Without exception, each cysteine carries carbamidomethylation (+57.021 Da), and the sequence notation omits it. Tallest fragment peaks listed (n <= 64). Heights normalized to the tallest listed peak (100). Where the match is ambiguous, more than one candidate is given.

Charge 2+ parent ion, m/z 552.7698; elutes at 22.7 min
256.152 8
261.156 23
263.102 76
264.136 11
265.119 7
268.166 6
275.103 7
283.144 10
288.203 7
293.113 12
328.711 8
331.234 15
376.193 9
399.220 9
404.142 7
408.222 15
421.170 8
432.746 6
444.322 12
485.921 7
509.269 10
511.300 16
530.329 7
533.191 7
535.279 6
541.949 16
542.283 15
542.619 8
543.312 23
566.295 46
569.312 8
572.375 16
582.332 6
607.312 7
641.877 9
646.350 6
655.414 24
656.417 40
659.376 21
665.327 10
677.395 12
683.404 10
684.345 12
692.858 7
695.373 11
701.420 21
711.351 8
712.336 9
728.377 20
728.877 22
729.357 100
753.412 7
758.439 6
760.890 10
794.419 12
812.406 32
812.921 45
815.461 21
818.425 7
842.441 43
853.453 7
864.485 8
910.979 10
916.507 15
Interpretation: DFIYGTFNK (confidence 0.99)
Formula: C53H73N11O15; Monoisotopic mass: 1103.5288 Da; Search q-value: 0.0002; Observed mass: 1103.525 Da; Residues the ladder does not order: D1-F2, N8-K9
Fragment matches: 261.16 y2, 263.10 b2, 376.19 b3, 408.22 y3, 509.27 y4, 566.30 y5, 711.35 y6-H2O, 712.34 y6-NH3, 729.36 y6, 842.44 y7

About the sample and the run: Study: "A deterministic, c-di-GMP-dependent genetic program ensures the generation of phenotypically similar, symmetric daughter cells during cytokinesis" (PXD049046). Sample source (organism): Myxococcus xanthus. Sample details: material: cells; treatment: biotin 100 µM and cephalexin 35 µg/ml; time: 4 h; medium: 1% CTT liquid medium; extract: streptavidin enrichment of biotinylated proteins, on-bead tryptic digest. Digest: trypsin. Fragmentation was carried out by HCD, with Orbitrap Exploris 480 as the instrument.